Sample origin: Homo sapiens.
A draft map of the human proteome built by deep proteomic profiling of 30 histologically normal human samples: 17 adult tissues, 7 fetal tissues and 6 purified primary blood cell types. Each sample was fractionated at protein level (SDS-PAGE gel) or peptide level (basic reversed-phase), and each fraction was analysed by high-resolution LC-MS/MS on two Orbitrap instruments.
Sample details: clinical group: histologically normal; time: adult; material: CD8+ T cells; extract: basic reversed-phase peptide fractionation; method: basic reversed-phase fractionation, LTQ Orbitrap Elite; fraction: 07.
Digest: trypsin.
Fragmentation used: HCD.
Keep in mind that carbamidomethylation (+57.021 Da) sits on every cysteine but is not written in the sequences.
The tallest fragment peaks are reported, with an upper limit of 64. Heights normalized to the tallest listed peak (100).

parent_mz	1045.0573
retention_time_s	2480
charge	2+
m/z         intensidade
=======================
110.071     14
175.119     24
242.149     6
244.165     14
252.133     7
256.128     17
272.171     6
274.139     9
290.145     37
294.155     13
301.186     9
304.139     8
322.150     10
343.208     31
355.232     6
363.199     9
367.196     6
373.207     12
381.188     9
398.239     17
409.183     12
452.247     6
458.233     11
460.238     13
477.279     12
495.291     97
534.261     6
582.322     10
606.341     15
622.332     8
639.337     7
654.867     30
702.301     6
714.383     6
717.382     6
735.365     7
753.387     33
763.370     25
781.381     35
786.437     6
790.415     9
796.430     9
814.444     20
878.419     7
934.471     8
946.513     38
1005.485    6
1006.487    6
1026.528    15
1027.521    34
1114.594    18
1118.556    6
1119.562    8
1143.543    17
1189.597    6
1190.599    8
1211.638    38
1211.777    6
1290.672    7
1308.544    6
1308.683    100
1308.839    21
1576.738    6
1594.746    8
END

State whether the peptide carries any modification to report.
No, none.

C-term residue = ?
Lysine (K)

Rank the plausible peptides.
SSVVSPSHPPPAPPLGSPPGPK [99%]

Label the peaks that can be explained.
y2 (244.165); y3 (301.186); y4 (398.239); y5 (495.291); y6 (582.322); y7 (639.337); y13^2 (606.341); y14^2 (654.867); b3 (274.139); b4 (373.207); b5 (460.238); b8 (781.381); b3-18 (256.128); b8-18 (763.370); a8 (753.387); int. PPG (252.133); int. PSH-18 (304.139); int. PSH (322.150); int. PPPA (363.199); int. SPSH (409.183); int. PPLGS (452.247); H immonium (110.071)

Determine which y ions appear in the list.
y2, y3, y4, y5, y6, y7, y13 and y14.

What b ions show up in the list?
b3, b4, b5 and b8.

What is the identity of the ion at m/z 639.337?
That peak, m/z 639.337, is y7: the last 7 residues (GSPPGPK), charge 1+.

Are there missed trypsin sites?
None were missed.